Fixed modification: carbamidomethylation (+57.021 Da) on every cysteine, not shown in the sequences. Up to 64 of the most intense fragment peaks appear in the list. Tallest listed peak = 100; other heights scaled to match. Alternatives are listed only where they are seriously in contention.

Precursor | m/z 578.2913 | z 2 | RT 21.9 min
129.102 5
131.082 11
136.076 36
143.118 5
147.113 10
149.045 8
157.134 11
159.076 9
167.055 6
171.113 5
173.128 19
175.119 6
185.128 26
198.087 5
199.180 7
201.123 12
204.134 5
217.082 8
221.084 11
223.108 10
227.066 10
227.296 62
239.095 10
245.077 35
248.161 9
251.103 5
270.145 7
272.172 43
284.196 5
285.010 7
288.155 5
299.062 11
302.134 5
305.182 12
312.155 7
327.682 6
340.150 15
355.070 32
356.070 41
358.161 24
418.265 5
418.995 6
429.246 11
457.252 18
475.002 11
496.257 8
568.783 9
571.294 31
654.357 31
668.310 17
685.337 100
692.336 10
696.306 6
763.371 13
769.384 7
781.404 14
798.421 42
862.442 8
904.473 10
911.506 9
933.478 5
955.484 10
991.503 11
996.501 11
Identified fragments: 175.119 [y1], 272.172 [y2], 457.252 [y4], 571.294 [y5], 685.337 [y6], 798.421 [y7], 911.506 [y8], 245.077 [b2], 358.161 [b3], 668.310 [y6-NH3], 227.066 [b2-H2O], 340.150 [b3-H2O], 217.082 [a2]
Interpretation: EDLLNNGQPR (confidence 99%)
Modified residues: none
Formula: C47H78N16O18
Calculated monoisotopic mass: 1154.5680 Da
Share of listed intensity explained: 37%
Protein: Palladin (PALLD, Q8WX93)
Residues: 916-925

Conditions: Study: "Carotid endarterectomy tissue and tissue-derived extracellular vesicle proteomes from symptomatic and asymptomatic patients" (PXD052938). The sample was obtained from Homo sapiens. Cleaved with trypsin. The measurements used Orbitrap Exploris 480 as the mass spectrometer and HCD for fragmentation.